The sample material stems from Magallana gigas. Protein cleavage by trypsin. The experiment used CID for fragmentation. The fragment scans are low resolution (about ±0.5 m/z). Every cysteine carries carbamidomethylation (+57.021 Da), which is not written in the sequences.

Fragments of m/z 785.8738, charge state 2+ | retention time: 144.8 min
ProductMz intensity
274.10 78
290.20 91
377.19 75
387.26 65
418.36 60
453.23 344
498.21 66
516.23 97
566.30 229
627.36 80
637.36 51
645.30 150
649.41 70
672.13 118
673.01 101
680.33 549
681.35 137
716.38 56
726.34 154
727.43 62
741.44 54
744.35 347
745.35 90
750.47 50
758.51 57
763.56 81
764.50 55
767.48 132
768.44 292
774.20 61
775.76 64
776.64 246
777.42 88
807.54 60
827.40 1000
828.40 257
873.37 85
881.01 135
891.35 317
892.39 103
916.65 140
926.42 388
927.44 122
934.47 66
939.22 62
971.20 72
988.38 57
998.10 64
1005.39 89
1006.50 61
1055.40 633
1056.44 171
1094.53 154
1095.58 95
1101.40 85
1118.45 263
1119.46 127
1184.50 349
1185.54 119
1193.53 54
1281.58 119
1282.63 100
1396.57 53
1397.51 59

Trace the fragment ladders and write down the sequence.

The precursor has m/z 785.8738 and charge 2+, which gives a neutral mass of 1569.733 Da.

y-ion series, C-terminus onward, starting at 19.018 (water plus a proton):
y2 290.20: +271.18 = a gap consistent with D + R
y3 453.23: +163.03 = Y
y4 566.30: +113.07 = L/I
y5 680.33: +114.03 = N
y6 827.40: +147.07 = F
y7 926.42: +99.02 = V
y8 1055.40: +128.98 = E
y9 1184.50: +129.10 = E
MH+ exceeds the last y ion by 386.24, corresponding to residues left unassigned

b series, read from the N-terminus, starting from a proton (1.007):
b? 274.10: +273.09 = a gap consistent with C(+57.02) + L/I, or S + W
b? 387.26: +113.16 = L/I
b? 516.23: +128.97 = E
b? 645.30: +129.07 = E
b? 744.35: +99.05 = V
b? 891.35: +147.00 = F
b? 1005.39: +114.04 = N
b? 1118.45: +113.06 = L/I
b? 1281.58: +163.13 = Y
b? 1396.57: +114.99 = D
From the final b ion to the whole peptide (MH+ minus water): 156.16 = R

The steps fix [gap 273.09]LEEVFNLYDR, where a mass stands for residues that they leave open. Mass does not tell L from I, so L stands for either.

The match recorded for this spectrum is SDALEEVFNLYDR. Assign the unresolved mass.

The gap of 273.09 is SDA, calculated 273.096.
The whole peptide comes to 1569.731 Da, against 1569.733 measured.

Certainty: 99%
Peak identities:
* 274.10 = b3
* 290.20 = y2
* 387.26 = b4
* 453.23 = y3
* 498.21 = b5-H2O
* 516.23 = b5
* 566.30 = y4
* 645.30 = b6
* 649.41 = y10^2
* 680.33 = y5
* 681.35 = y5 iso1
* 716.38 = a7
* 726.34 = b7-H2O
* 727.43 = b7-H2O iso1
* 744.35 = b7
* 745.35 = b7 iso1
* 827.40 = y6
* 828.40 = y6 iso1
* 873.37 = b8-H2O
* 891.35 = b8
* 892.39 = b8 iso1
* 926.42 = y7
* 927.44 = y7 iso1
* 988.38 = b9-NH3
* 1005.39 = b9
* 1006.50 = b9 iso1
* 1055.40 = y8
* 1056.44 = y8 iso1
* 1101.40 = b10-NH3
* 1118.45 = b10
* 1119.46 = b10 iso1
* 1184.50 = y9
* 1185.54 = y9 iso1
* 1281.58 = b11
* 1282.63 = b11 iso1
* 1396.57 = b12
* 1397.51 = b12 iso1